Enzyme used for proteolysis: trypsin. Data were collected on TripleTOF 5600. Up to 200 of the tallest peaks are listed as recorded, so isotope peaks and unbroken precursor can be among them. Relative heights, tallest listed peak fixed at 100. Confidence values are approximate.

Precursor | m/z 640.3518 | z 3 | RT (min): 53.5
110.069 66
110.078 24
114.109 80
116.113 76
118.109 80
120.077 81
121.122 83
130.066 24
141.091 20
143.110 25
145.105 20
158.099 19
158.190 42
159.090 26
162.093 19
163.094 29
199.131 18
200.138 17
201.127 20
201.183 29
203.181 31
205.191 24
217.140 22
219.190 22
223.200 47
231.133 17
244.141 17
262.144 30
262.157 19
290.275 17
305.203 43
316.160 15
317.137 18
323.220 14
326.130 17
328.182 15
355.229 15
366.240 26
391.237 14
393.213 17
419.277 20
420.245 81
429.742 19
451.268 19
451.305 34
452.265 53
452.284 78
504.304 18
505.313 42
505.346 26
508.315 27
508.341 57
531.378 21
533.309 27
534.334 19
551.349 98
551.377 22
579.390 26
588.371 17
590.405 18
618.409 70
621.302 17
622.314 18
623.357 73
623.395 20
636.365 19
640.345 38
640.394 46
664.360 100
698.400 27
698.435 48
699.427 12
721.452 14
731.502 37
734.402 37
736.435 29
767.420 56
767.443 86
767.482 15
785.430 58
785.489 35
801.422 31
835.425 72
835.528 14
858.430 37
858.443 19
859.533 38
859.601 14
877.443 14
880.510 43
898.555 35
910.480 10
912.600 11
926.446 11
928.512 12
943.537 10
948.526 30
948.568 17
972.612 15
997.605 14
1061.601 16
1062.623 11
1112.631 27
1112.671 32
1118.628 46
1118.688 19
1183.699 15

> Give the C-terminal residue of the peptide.
Arginine, written R.

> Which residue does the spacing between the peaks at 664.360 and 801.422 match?
The separation is 137.062, consistent with histidine (H) at residue mass 137.059.

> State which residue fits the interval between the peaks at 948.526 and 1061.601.
Spacing 113.075 -> leucine or isoleucine (L/I), residue mass 113.084.

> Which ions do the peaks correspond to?
621.30 y5, 835.43 y7 +TL, 948.53 y8 +I, 1061.60 y9 +L, 1118.63 y10 +G, 420.25 b1 +(+304.21)-D, 664.36 b3 +LM, 801.42 b4 +H, 858.44 b5 +G, 244.14 y2-H2O, 636.37 a3, 110.07 immonium H, 114.11 reporter, 116.11 reporter, 118.11 reporter, 121.12 reporter

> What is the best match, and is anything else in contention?
1. (+304.21)-DLMHGLITLMLDSR 0.98

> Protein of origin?
TOG domain-containing protein (CKAP5, A0ABI7XVF3), residues 1649 to 1662.

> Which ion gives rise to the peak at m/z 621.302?
m/z 621.302 = y5; the last 5 residues (MLDSR), charge 1+.